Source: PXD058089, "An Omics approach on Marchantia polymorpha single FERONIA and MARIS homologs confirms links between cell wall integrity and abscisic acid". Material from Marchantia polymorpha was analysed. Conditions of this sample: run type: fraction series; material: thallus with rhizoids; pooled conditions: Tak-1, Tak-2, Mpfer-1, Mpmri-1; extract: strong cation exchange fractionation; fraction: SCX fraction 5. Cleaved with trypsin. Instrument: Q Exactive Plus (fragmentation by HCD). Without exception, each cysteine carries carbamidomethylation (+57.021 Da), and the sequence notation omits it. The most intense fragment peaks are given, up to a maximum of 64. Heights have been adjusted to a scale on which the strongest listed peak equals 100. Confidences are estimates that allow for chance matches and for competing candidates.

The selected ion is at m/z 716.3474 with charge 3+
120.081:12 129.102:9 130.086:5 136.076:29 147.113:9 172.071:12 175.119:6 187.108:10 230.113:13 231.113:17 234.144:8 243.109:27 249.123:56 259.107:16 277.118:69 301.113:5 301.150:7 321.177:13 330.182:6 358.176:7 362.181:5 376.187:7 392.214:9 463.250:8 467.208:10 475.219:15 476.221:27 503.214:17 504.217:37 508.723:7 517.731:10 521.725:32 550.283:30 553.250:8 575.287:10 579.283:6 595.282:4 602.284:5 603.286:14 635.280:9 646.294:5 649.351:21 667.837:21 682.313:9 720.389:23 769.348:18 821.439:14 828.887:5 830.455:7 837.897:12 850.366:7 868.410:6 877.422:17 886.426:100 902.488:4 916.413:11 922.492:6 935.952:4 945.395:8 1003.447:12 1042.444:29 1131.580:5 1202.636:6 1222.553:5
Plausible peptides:
  EFVPPSHTDTNTTAVSAASSK (confidence 0.99)
Formula: C91H143N25O35; Calculated monoisotopic mass: 2146.0178 Da; Precursor mass error: +1.2 ppm; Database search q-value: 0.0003; Residues whose order the peaks leave open: E1-F2, P5-N11
Interpreted peaks:
120.081 12 imm(F)
129.102 9 y1-H2O
130.086 5 y1-NH3
136.076 29 ?
147.113 9 y1
172.071 12 ?
175.119 6 ?
187.108 10 internal VS
230.113 13 internal SAA
231.113 17 ?
234.144 8 y2
243.109 27 ?
249.123 56 a2
259.107 16 b2-H2O
277.118 69 b2
301.113 5 ?
301.150 7 ?
321.177 13 y3
330.182 6 ?
358.176 7 b3-H2O
362.181 5 ?
376.187 7 b3
392.214 9 y4
463.250 8 y5
467.208 10 ?
475.219 15 ?
476.221 27 ?
503.214 17 ?
504.217 37 ?
508.723 7 ?
517.731 10 ?
521.725 32 ?
550.283 30 y6
553.250 8 ?
575.287 10 ?
579.283 6 ?
595.282 4 ?
602.284 5 ?
603.286 14 ?
635.280 9 internal PPSHTD
646.294 5 ?
649.351 21 y7
667.837 21 ?
682.313 9 ?
720.389 23 y8
769.348 18 ?
821.439 14 y9
828.887 5 y17-H2O²⁺
830.455 7 ?
837.897 12 y17²⁺
850.366 7 ?
868.410 6 ?
877.422 17 b8-H2O
886.426 100 y18²⁺
902.488 4 ?
916.413 11 ?
922.492 6 y10
935.952 4 y19²⁺
945.395 8 ?
1003.447 12 ?
1042.444 29 ?
1131.580 5 ?
1202.636 6 ?
1222.553 5 ?
Apparently also in the isolation window: EGDQSFSSGEFSR, charge 2, m/z 716.80; its peaks: 175.119 y1 | 595.282 y5 | 682.313 y6 | 769.348 y7 | 916.413 y8 | 1003.447 y9